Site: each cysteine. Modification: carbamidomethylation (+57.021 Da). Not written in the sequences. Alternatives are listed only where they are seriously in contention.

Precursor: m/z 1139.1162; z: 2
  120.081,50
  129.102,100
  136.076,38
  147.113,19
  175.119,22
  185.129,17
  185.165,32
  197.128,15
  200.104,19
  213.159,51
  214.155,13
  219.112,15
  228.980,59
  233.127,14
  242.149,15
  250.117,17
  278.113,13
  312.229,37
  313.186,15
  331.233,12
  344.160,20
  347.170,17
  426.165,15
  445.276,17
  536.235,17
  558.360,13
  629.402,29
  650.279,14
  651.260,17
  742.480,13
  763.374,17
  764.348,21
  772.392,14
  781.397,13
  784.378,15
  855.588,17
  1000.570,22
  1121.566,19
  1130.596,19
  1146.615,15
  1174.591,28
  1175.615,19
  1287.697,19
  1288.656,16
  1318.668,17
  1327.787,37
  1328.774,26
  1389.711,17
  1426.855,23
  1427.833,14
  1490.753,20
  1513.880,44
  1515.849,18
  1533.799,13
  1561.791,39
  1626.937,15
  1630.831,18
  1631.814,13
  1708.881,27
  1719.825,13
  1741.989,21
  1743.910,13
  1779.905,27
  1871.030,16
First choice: no peptide assigned

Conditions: Sample conditions: organism: Metallosphaera javensis; material: whole cells; treatment: none (host monoculture). The digesting enzyme was trypsin. The fragmentation method was HCD, and the measurements were made on Orbitrap Exploris 480.